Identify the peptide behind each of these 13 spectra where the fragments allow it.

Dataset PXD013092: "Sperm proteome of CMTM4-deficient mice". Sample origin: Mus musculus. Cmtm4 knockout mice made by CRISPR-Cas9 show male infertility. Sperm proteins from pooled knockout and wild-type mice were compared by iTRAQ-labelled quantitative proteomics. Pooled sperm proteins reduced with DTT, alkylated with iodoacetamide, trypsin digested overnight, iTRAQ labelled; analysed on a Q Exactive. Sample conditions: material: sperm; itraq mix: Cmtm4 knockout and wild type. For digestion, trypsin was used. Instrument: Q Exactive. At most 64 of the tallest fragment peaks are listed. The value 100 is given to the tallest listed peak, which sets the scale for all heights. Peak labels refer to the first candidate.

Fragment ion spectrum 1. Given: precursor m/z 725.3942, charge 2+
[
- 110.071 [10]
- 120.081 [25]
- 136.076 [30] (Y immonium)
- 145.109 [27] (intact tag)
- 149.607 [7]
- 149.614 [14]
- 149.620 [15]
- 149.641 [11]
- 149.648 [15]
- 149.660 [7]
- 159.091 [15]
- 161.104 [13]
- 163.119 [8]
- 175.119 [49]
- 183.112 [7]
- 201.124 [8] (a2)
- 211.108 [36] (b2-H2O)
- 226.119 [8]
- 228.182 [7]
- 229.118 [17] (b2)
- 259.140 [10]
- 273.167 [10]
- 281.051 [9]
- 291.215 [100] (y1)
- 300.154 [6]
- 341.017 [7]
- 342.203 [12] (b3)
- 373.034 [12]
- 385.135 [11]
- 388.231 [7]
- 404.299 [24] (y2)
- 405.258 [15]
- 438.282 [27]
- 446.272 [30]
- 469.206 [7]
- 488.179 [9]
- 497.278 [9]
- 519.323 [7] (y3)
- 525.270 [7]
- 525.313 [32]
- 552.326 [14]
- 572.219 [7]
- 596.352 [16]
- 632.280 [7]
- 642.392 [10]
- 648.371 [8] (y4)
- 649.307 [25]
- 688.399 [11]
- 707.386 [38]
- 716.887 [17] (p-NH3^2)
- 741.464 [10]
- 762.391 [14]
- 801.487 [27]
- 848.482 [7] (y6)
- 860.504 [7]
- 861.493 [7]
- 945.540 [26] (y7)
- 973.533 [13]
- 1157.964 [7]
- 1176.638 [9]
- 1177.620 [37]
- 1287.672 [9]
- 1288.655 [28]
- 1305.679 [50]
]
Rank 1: [Acetyl]-SVLYPSLEDLK[iTRAQ4plex] (likely, 80%)

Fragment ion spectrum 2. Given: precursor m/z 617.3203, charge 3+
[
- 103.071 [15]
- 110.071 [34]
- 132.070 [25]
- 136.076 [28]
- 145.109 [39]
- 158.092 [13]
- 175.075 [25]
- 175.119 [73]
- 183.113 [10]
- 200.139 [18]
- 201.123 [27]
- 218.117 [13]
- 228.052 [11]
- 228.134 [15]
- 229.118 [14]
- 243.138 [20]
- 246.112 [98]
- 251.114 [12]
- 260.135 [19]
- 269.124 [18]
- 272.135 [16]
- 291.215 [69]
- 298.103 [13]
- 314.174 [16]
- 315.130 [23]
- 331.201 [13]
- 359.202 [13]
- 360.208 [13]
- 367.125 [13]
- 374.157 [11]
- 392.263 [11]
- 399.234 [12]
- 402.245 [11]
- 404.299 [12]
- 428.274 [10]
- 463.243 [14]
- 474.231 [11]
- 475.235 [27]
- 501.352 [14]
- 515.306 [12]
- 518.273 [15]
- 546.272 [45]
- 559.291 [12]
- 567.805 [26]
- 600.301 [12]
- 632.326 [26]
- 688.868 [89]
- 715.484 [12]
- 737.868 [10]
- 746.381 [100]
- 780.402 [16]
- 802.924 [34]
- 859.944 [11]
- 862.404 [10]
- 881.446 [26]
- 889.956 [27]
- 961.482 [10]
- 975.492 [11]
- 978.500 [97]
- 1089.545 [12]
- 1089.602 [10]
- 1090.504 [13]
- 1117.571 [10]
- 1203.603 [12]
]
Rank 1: no confident match

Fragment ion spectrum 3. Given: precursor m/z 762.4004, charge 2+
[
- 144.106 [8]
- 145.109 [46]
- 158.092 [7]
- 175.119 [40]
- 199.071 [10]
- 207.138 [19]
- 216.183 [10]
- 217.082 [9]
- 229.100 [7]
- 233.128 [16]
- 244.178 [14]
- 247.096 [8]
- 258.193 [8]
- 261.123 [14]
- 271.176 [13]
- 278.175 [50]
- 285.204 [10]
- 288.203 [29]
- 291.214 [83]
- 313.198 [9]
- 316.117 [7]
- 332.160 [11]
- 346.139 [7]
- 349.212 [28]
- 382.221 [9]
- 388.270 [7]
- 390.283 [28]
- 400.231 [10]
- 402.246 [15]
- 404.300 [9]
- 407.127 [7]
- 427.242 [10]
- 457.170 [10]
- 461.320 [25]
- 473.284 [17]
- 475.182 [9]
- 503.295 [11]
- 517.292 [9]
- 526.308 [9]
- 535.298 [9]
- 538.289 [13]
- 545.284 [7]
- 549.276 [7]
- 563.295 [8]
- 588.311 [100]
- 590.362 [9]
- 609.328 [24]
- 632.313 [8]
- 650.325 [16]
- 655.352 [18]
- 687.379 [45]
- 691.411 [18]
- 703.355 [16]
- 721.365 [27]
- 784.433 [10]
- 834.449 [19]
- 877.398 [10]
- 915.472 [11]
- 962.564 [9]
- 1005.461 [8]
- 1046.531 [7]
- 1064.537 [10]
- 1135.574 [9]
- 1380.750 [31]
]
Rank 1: unknown

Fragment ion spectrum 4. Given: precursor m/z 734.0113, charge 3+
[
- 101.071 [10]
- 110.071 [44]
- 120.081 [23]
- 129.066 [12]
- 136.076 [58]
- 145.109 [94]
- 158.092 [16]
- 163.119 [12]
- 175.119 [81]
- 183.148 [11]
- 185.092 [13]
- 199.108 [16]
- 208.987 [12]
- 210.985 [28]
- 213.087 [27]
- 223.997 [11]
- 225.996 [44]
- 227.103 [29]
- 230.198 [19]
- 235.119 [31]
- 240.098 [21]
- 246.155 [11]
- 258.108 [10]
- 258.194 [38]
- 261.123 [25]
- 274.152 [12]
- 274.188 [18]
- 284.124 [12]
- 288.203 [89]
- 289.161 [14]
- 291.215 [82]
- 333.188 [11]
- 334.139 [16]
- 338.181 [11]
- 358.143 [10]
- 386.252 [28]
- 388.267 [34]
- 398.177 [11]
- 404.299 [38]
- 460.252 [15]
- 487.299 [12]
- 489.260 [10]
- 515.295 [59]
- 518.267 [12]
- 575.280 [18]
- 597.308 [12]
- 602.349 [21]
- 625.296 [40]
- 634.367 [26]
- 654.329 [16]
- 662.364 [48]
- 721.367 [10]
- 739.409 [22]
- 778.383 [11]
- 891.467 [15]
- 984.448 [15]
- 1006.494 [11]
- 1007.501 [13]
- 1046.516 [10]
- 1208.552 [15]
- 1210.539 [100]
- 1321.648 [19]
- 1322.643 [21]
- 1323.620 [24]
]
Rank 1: no reliable match

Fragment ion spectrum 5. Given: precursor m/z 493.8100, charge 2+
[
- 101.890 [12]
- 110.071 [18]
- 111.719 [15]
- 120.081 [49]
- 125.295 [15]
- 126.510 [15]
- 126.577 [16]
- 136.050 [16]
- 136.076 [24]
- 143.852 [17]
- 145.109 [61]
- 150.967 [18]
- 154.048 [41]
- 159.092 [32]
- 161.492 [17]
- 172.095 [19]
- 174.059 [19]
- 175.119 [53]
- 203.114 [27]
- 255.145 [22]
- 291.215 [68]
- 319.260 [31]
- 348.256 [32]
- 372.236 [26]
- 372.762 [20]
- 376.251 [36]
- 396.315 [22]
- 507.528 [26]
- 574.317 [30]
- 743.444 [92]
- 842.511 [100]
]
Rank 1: no confident match

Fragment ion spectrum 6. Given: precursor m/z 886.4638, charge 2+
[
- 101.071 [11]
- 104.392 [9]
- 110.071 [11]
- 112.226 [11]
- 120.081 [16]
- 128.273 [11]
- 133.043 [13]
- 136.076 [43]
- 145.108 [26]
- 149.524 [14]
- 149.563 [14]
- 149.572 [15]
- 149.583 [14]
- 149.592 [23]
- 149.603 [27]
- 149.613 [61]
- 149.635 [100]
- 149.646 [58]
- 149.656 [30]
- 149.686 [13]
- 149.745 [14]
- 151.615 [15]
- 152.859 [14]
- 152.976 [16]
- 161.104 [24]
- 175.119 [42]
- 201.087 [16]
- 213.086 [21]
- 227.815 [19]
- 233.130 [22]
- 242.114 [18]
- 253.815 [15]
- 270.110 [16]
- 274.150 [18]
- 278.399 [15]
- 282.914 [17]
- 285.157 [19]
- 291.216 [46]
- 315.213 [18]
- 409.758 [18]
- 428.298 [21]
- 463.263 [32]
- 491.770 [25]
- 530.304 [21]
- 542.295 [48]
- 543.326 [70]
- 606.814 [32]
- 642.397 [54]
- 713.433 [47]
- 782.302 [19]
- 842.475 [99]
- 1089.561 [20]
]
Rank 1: no confident match

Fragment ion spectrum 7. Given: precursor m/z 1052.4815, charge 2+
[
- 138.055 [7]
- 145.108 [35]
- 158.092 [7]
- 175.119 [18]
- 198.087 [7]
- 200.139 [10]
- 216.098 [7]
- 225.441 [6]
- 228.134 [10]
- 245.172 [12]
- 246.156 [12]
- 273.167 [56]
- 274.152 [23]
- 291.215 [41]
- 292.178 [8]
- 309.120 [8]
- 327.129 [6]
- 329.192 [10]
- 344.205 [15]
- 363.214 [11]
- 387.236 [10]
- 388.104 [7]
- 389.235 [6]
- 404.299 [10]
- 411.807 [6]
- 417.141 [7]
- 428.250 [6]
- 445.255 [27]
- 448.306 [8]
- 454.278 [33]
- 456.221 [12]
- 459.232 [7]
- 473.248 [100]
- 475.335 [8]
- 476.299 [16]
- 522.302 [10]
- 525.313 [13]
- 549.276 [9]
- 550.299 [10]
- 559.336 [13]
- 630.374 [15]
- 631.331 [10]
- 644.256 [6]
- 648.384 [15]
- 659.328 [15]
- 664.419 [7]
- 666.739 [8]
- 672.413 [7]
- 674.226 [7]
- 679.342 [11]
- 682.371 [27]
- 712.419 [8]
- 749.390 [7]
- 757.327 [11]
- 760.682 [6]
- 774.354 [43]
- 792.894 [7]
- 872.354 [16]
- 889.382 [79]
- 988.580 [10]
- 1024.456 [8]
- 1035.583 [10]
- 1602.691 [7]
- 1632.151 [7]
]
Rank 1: unassigned

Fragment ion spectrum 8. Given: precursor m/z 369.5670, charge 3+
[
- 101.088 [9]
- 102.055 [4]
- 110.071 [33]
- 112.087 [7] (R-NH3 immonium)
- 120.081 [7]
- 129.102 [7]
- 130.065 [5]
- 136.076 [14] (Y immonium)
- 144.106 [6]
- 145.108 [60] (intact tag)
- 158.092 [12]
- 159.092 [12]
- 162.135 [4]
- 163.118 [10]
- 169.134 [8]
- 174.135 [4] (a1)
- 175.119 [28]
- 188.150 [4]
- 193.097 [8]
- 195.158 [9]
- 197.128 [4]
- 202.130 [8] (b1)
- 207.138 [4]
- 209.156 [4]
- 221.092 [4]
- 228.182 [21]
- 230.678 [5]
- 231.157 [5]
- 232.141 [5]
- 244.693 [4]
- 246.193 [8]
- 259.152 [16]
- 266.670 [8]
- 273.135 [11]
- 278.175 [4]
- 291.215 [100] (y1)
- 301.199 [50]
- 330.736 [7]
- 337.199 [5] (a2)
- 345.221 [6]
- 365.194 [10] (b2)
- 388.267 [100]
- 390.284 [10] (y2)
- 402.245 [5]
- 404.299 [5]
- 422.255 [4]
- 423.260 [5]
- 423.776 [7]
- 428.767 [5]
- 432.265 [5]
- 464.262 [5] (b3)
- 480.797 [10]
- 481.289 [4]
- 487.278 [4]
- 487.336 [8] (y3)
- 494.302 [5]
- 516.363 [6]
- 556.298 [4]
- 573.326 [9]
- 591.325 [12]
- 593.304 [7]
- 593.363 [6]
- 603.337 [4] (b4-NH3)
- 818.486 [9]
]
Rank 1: [iTRAQ4plex]-GYVRPVK[iTRAQ4plex] (very likely, 85%)
Chemical formula: C46[13C]6H87N13[15N]2O11 | Calculated mass: 1105.6851 Da | Backbone bonds with an ion: 6 of 6

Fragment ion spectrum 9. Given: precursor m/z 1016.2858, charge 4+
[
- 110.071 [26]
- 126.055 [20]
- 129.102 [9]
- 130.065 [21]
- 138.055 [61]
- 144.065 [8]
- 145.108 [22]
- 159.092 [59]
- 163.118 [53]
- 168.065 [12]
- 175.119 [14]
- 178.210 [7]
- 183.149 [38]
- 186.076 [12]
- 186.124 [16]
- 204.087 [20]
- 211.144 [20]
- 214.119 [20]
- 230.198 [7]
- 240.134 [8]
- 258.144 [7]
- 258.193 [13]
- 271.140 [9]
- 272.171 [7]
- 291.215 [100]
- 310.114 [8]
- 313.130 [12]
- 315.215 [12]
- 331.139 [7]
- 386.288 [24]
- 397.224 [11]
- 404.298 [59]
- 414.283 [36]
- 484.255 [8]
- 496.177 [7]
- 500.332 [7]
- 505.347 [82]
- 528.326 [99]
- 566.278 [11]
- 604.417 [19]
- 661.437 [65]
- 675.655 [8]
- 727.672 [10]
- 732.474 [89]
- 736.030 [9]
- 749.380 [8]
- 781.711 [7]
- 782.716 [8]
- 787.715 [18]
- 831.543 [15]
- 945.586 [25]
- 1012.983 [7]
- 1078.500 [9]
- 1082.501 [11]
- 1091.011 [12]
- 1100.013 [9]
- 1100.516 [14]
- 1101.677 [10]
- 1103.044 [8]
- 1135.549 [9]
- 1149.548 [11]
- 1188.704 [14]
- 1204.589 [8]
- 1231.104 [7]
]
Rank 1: none found

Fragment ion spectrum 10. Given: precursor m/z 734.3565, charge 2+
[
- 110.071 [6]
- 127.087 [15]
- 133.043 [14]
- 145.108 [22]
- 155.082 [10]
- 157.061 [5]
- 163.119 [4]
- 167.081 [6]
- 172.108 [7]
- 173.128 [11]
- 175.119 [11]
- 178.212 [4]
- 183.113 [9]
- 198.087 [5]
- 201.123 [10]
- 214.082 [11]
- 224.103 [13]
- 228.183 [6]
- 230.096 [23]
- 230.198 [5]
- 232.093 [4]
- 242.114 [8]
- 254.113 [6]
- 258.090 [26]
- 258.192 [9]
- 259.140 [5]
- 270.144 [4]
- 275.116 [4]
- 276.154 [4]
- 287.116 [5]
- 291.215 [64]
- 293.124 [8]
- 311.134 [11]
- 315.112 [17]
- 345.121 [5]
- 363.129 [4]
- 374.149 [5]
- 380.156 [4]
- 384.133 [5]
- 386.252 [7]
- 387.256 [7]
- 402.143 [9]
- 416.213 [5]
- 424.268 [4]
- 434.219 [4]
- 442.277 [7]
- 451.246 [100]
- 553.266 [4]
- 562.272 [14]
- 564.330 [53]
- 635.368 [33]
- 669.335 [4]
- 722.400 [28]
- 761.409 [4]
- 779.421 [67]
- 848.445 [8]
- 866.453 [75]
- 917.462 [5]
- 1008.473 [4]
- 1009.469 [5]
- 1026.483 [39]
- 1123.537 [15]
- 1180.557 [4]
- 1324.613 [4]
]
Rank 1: no reliable match

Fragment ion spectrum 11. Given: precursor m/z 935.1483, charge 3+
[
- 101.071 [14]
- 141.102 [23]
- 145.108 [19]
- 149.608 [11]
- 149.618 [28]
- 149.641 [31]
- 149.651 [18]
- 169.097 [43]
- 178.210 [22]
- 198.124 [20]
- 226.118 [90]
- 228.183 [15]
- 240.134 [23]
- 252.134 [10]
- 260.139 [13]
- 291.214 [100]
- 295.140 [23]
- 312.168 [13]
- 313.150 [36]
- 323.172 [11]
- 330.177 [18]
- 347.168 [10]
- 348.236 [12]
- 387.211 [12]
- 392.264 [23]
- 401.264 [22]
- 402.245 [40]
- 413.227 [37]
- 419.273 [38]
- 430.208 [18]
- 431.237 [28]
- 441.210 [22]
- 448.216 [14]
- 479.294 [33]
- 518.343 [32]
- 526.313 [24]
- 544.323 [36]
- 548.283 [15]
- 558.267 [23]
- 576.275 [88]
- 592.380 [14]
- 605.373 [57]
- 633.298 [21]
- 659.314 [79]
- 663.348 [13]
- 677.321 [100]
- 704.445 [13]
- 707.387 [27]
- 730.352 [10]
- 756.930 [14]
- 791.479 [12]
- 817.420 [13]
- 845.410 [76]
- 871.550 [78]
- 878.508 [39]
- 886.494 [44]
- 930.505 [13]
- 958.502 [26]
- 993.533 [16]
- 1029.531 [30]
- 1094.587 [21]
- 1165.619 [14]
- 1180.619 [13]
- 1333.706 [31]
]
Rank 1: not identified

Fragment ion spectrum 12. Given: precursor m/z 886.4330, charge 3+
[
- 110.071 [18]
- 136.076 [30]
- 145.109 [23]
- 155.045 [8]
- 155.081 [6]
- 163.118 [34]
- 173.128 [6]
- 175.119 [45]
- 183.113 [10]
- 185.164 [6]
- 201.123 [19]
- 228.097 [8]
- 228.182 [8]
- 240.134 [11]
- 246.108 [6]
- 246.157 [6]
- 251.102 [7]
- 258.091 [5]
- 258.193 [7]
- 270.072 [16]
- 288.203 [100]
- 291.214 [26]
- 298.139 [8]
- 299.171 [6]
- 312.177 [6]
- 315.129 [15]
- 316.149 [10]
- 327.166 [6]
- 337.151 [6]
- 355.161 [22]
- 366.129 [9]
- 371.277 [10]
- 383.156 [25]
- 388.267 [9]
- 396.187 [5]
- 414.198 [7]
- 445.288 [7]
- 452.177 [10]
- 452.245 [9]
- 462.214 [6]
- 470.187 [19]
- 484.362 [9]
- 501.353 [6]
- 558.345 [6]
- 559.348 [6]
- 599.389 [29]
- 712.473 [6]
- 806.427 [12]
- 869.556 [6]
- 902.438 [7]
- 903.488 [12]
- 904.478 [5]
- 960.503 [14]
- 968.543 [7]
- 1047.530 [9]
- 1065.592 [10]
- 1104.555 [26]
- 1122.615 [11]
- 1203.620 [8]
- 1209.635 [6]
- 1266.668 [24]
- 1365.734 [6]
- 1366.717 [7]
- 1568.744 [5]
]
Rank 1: no confident match

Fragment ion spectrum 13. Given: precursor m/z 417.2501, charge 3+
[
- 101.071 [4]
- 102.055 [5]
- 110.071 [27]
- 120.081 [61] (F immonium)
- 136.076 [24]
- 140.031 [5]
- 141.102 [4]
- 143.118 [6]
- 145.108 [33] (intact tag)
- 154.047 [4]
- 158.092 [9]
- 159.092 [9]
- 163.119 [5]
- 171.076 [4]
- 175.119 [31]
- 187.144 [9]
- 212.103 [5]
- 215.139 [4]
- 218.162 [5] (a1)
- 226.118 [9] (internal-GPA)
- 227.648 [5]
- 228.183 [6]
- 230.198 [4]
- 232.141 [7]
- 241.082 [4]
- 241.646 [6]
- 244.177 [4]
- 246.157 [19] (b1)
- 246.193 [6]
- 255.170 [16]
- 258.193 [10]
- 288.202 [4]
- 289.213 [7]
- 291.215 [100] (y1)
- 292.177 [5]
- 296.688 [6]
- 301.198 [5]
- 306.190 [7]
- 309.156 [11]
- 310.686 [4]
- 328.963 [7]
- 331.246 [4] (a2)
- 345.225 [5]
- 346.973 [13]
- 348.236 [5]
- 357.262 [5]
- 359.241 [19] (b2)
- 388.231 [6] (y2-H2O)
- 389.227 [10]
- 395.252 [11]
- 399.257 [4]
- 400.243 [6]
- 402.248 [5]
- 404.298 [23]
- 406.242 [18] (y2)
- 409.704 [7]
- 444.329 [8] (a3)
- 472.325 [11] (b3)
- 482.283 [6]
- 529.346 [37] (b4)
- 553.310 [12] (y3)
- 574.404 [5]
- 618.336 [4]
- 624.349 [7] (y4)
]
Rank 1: [iTRAQ4plex]-TLLGPAFDK[iTRAQ4plex] (near certain, 98%)
Chemical formula: C53[13C]6H96N12[15N]2O15 | Calculated mass: 1248.7322 Da | Backbone bonds with an ion: 8 of 8